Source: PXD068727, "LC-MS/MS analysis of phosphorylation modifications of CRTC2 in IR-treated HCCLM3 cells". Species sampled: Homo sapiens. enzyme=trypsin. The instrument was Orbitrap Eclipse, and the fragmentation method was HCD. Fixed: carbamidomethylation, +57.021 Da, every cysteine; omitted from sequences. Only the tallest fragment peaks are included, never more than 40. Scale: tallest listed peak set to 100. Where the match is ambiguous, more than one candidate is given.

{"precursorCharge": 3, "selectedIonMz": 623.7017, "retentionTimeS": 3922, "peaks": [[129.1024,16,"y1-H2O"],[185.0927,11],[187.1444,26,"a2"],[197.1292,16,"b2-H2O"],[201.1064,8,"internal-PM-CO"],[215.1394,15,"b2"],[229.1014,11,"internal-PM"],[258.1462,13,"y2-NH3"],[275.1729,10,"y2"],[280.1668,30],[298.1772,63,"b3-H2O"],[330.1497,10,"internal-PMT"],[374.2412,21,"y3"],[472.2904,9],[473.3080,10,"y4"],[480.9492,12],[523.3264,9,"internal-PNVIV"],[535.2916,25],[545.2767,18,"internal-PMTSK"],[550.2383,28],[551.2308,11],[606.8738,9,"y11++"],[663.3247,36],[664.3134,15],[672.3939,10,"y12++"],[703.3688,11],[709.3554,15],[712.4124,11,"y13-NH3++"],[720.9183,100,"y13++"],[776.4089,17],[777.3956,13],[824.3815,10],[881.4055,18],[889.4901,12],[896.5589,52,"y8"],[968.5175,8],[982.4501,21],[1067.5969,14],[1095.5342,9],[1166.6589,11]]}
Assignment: ITTIPMTSKPNVIVVQK (prob. 99%)
Elemental formula: C84H149N21O24S | Backbone bonds with an ion: 8 of 16 | Source protein: BRCA2-interacting transcriptional repressor EMSY (EMSY, Q7Z589) | Location: 567-583 | Protein's organism: Homo sapiens | Measured neutral mass: 1868.083 Da | Order taken from the database: I1-T2, T3-I4, T7-K9, P10-I13, Q16-K17
Looks chimeric with: HGSGPNIILTGDSSPGFSK (3+, m/z 624.32): 535.2916: y5; 550.2383: b6; 663.3247: b7; 709.3554: y7; 776.4089: b8; 824.3815: y8; 881.4055: y9; 889.4901: b9; 982.4501: y10; 1095.5342: y11